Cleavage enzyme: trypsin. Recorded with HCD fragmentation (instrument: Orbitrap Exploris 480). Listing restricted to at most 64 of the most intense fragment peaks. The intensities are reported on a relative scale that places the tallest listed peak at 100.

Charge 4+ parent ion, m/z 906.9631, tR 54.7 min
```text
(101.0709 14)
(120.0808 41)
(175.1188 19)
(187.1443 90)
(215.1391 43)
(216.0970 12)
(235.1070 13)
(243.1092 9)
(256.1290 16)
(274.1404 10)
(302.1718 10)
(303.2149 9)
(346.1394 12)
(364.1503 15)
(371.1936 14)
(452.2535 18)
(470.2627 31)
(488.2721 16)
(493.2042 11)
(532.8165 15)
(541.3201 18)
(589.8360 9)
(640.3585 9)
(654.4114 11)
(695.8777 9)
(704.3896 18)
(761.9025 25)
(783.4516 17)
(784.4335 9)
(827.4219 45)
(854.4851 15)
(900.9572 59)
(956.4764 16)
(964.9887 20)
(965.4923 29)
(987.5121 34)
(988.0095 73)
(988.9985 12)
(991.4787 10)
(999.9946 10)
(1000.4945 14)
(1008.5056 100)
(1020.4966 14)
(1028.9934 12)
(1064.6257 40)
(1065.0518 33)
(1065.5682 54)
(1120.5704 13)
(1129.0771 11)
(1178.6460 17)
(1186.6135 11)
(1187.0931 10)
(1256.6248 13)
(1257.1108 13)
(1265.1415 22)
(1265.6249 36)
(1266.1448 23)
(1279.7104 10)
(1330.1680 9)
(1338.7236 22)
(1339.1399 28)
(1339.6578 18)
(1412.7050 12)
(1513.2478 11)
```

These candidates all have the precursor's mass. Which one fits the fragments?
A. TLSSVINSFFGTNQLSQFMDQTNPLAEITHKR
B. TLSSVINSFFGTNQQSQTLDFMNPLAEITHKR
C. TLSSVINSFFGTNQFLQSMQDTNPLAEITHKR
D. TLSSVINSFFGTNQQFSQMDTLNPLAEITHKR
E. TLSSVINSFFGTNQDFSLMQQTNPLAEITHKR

A
Matched b and y ions stand at 23 for A, 16 for B, 20 for C, 16 for D and 19 for E.

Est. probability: 99%
Peaks accounted for: imm(Q) (101.07), imm(F) (120.08), y1 (175.12), a2 (187.14), b2 (215.14), int(TN) (216.10), int(SF) (235.11), int(NQ) (243.11), int(SSV-H2O) (256.13), int(SSV) (274.14), b3 (302.17), y2 (303.21), b4-H2O (371.19), b5-H2O (470.26), b5 (488.27), y9(2+) (532.82), y4 (541.32), y10(2+) (589.84), y11(2+) (640.36), y5 (654.41), y12-NH3(2+) (695.88), y12(2+) (704.39), y13(2+) (761.90), y6 (783.45), y14(2+) (827.42), y7 (854.49), y15(2+) (900.96), y16-NH3(2+) (956.48), y16(2+) (964.99), y16(2+)+i (965.49), y17-NH3(2+) (999.99), y17-NH3(2+)+i (1000.49), y17(2+) (1008.51), y9 (1064.63), y18(2+) (1065.05), y19-NH3(2+) (1120.57), y19(2+) (1129.08), y22-NH3(2+) (1256.62), y22(2+) (1265.14), y11 (1279.71), y23-NH3(2+) (1330.17)